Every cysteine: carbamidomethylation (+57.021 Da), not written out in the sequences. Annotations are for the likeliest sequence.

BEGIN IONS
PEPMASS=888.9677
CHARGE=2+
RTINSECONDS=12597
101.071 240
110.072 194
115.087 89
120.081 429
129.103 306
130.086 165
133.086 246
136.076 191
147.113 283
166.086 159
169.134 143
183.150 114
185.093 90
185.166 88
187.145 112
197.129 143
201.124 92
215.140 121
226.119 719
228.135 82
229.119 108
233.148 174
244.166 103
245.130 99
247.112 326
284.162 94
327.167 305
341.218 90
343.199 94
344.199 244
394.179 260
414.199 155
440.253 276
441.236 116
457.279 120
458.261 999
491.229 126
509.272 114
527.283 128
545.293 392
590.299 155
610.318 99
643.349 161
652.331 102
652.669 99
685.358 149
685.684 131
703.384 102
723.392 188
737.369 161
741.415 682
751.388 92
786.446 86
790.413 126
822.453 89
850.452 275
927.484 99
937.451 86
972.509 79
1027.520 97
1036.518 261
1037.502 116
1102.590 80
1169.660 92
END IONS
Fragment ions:
* 458.261 = y4
* 226.119 = internal PQ
* 741.415 = y7
* 120.081 = immonium F
* 545.293 = y5
* 247.112 = b2
* 327.167 = internal PQT
* 440.253 = y4-H2O
* 850.452 = b7
* 1036.518 = b9
* 394.179 = b3
* 344.199 = internal FPV
* 101.071 = immonium Q
* 233.148 = y2
* 643.349 = internal PVFLGE
* 737.369 = b6
* 590.299 = b5
* 414.199 = internal SPQT
* 197.129 = internal PV
* 169.134 = internal PV-CO
* 527.283 = y5-H2O
* 491.229 = b4
* 215.140 = y2-H2O
* 457.279 = internal PVFL
* 441.236 = y4-NH3
* 509.272 = internal PVSPQ
* 245.130 = internal FP
* 927.484 = y9
* 610.318 = internal PVSPQT
* 284.162 = internal PVS
* 343.199 = y3-H2O
* 185.093 = internal SP
* 822.453 = a7
Sequences that fit:
1. VM[Oxidation]FPVFLGEPVSPQTL (99%)
PTMs: oxidation on M2
Formula: C84H129N17O23S
Calculated mass: 1775.9168 Da
Mass error: +2.3 ppm
Taxon: Homo sapiens
Residues whose order the peaks leave open: V1-M2, G8-E9, P10-V11, P13-Q14, T15-L16

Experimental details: Organism(s): Homo sapiens. Experimental condition: method: Q Exactive, LC-MS/MS. Fragment ions were generated by HCD.